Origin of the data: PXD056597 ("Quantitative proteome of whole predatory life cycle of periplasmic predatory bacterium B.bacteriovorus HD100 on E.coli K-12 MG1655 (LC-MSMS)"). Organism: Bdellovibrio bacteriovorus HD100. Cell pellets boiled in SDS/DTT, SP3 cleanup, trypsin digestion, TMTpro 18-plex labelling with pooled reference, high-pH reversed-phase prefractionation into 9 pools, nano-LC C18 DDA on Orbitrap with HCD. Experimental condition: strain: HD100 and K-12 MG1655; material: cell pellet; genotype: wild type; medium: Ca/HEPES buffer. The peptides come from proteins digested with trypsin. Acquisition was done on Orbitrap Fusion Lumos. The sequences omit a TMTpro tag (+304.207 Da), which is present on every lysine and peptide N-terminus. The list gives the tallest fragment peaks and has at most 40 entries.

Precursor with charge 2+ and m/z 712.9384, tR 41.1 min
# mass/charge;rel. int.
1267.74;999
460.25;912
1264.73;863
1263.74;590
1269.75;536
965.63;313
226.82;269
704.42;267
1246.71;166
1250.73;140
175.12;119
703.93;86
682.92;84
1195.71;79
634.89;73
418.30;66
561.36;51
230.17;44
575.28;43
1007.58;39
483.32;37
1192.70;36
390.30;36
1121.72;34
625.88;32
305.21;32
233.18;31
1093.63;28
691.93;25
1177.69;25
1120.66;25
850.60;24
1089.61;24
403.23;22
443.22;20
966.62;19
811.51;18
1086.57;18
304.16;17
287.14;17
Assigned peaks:
175.12  y1
287.14  y2-NH3
304.16  y2
305.21  whole tag
390.30  a1
403.23  y3
418.30  b1
443.22  y4-NH3
460.25  y4
561.36  b5 2+
575.28  y5
625.88  b6 2+
703.93  p-H2O 2+
704.42  p-NH3 2+
850.60  b2
965.63  b3
1007.58  y6
1121.72  b5
Best match: IKDGVER
Estimated probability: 99%
Also possible: none close
Mods: only the fixed ones
Elemental formula: C50[13C]14H111N13[15N]4O18
Error: -1.5 ppm
Bonds covered: 6 of 6
Taxon: Bdellovibrio bacteriovorus
Observed mass: 1423.862 Da
Order not fixed by the main ion series: none